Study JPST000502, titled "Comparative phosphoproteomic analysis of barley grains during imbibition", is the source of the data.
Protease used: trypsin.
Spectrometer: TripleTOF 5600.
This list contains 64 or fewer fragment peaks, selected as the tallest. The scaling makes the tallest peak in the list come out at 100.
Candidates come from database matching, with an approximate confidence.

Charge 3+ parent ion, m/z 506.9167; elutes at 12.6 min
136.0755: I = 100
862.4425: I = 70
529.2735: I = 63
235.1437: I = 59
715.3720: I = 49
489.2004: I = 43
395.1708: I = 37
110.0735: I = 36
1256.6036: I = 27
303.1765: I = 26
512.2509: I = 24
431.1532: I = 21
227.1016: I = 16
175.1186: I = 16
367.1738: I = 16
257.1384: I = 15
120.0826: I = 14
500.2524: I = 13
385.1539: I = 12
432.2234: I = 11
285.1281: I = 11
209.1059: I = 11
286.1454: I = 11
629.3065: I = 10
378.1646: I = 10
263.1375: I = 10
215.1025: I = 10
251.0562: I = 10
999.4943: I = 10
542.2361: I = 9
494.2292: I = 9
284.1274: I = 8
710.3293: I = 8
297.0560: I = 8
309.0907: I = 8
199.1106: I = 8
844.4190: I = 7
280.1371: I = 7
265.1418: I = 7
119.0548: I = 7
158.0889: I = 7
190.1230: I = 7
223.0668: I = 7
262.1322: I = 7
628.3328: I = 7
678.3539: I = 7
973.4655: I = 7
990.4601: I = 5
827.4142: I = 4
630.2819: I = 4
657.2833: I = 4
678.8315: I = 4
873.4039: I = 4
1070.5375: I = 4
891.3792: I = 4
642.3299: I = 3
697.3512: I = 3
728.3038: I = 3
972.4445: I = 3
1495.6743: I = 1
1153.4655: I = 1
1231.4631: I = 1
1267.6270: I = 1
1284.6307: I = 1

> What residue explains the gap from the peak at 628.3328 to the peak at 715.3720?
The gap comes to 87.0392. The residue that fits is serine (S), residue mass 87.0320.

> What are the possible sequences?
1. YVDAAHFSVPEGAR	99%

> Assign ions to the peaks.
immonium H (110.0735), immonium F (120.0826), immonium Y (136.0755), y1 (175.1186), VD internal (215.1025), PE internal (227.1016), a2 (235.1437), b2 (263.1375), y5^2 (265.1418), y3-NH3 (286.1454), y3 (303.1765), b3 (378.1646), y4 (432.2234), y9^2 (500.2524), y5-NH3 (512.2509), y5 (529.2735), y6 (628.3328), y7-H2O (697.3512), y7 (715.3720), y8-H2O (844.4190), y8 (862.4425), b8-H2O (873.4039), b9-H2O (972.4445), b9 (990.4601), y9 (999.4943), y10 (1070.5375), y12 (1256.6036)